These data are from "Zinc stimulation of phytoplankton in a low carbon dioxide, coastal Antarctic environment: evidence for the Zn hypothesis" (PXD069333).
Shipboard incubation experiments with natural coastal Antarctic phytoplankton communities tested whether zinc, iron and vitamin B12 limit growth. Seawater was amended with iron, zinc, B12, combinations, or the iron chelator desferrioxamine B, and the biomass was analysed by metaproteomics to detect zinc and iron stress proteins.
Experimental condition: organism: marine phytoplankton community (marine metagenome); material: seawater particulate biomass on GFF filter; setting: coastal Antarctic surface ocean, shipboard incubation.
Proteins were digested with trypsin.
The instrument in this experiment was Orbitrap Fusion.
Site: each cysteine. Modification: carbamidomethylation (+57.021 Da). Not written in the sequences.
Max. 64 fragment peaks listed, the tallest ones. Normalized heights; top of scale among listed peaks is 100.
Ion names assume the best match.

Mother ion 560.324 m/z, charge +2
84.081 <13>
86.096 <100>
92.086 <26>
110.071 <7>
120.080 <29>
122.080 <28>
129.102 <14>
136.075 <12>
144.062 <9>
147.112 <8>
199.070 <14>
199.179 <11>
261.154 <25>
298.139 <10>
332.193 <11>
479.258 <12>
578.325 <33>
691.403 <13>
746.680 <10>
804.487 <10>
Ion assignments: 147.112: y1 +K, 261.154: y2 +N, 332.193: y3 +A, 479.258: y4 +F, 578.325: y5 +V, 691.403: y6 +L, 804.487: y7 +I, 129.102: y1-H2O, 298.139: b3-H2O, 84.081: imm. K-NH3, 86.096: imm. L/I, 120.080: imm. F
Match: DSLILVFANK
Confidence in the match: 0.50
Competing matches: DSILLVFANK 0.50
The I/L forms fit the peaks equally well.